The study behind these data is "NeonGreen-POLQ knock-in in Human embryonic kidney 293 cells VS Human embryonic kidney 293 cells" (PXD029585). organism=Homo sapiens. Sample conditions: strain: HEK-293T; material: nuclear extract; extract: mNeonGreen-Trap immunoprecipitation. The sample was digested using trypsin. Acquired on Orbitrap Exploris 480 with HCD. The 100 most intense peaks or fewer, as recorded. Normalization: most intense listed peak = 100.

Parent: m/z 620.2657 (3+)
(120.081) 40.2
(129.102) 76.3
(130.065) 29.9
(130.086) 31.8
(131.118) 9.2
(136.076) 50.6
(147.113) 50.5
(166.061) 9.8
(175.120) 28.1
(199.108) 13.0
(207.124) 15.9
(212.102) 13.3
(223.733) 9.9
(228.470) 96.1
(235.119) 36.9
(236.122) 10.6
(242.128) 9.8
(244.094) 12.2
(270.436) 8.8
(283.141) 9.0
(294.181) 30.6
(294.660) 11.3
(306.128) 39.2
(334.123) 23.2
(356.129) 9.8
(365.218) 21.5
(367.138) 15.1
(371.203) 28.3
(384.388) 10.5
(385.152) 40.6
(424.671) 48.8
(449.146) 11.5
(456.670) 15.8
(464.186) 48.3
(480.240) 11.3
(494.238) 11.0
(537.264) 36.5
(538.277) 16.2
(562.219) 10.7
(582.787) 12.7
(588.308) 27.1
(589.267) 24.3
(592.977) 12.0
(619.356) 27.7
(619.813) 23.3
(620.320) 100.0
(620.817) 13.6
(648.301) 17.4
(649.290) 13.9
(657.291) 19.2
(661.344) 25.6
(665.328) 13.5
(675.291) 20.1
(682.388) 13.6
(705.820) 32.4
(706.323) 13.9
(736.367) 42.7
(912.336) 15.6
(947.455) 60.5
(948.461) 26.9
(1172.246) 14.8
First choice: M(+15.99)WDPHNDPNAQGDAFK
How sure: confident, 99%
Other contenders: none in contention
Species: Homo sapiens; Measured neutral mass: 1857.775 Da; Stretches of unproven order: M1-W2, H5-D7, P8-N9
What each peak is:
120.081,immonium F
129.102,y1-H2O
130.086,y1-NH3
147.113,y1
244.094,int GDA
283.141,int PNA
294.181,y2
306.128,a2
334.123,b2
365.218,y3
367.138,int HND
385.152,b3-CH4SO
449.146,b3
456.670,b7²⁺
464.186,int DPHN
480.240,y4
537.264,y5
562.219,b9²⁺
648.301,y6-NH3
657.291,y12²⁺
665.328,y6
705.820,y13²⁺
706.323,y13²⁺+i
736.367,y7
912.336,b7
947.455,y9
948.461,y9+i